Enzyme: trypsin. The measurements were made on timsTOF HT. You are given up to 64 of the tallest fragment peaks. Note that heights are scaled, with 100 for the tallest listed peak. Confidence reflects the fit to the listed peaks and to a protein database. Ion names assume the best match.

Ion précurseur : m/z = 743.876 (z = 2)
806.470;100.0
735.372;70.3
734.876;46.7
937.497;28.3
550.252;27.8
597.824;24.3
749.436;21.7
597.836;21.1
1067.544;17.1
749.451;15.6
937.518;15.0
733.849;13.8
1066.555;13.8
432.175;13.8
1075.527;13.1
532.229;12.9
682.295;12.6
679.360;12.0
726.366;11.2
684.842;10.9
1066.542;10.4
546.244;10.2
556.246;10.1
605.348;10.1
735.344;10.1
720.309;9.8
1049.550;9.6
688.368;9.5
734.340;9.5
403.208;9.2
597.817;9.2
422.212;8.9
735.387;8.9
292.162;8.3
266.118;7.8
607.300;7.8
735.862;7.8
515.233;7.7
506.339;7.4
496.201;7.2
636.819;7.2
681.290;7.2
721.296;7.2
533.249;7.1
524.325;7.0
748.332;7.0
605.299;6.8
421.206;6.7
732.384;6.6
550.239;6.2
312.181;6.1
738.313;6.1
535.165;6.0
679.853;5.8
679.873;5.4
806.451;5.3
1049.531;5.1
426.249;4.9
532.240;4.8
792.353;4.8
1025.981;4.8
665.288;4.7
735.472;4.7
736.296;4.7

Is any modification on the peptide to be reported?
Modifications to report: none.

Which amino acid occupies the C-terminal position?
R (arginine).

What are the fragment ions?
y2 +HR (312.181), y4 +VI (524.325), y6 +PQ (749.436), y7 +G (806.470), y8 +M (937.497), y9 +E (1066.542), y10^2 +K (597.824), y11^2 +Y (679.360), b3 +EYK (421.206), b4 +E (550.252), b5 +M (681.290), b6 +G (738.313), y9-NH3 (1049.531), b4-H2O (532.240), b6-H2O (720.309), b6-NH3 (721.296), precursor-H2O^2 (734.876), precursor-NH3^2 (735.372)

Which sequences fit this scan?
EYKEMGPQVIHR
Match confidence: 99%

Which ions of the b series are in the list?
b3, b4, b5 and b6.

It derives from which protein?
Actin, cytoplasmic 2 (NEF87_003313, A0ABY6HUK8), residues 364 to 375.